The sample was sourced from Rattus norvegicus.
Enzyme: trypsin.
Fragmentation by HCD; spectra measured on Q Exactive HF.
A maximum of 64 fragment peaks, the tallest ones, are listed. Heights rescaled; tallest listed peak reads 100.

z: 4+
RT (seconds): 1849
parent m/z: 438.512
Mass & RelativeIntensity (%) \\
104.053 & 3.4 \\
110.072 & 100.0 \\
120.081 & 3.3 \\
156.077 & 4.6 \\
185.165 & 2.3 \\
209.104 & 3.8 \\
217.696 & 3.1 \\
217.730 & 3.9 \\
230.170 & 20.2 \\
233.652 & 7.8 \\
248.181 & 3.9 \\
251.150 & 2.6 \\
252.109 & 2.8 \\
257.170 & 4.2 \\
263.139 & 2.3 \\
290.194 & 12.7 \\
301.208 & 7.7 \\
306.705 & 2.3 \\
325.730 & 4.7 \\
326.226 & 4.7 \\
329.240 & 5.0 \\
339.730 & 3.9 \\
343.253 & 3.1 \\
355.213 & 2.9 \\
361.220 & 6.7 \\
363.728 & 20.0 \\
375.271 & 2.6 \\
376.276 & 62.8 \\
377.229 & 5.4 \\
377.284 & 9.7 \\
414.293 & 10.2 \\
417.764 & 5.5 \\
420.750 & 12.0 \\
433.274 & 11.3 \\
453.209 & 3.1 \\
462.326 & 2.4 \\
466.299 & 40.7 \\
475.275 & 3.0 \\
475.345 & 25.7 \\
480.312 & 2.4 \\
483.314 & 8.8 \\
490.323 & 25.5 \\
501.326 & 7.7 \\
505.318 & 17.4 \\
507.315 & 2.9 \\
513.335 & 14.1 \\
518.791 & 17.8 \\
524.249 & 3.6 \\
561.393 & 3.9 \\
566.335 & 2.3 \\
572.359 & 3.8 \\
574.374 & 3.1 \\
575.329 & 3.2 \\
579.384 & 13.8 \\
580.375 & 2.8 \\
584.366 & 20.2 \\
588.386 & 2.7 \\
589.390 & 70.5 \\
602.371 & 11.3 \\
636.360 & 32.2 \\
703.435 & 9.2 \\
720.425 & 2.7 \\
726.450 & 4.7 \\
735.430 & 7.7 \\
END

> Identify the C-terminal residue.
K, that is, lysine.

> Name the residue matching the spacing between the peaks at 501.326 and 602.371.
The distance between the peaks is 101.045, which fits the residue mass of threonine (T), 101.048.

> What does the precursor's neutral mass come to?
The calculation (m/z − 1.00728) × 4 returns 1750.019 Da.

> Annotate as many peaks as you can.
* 376.276 = y1
* 513.335 = y2
* 257.170 = y2²⁺
* 584.366 = y3
* 361.220 = y4²⁺
* 417.764 = y5²⁺
* 475.275 = y6²⁺
* 518.791 = y7²⁺
* 575.329 = y8²⁺
* 301.208 = b1
* 414.293 = b2
* 501.326 = b3
* 602.371 = b4
* 483.314 = b3-H2O
* 574.374 = a4
* 453.209 = int(SDLH)
* 110.072 = imm. H
* 230.170 = whole tag

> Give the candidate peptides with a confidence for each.
[+229.1629]-ALSTLSDLHAHK[+229.1629], 99%

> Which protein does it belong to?
Hemoglobin subunit alpha-1/2 (Hba1, P01946), residues 80 to 91; the same sequence is also encoded elsewhere (other genes: 4).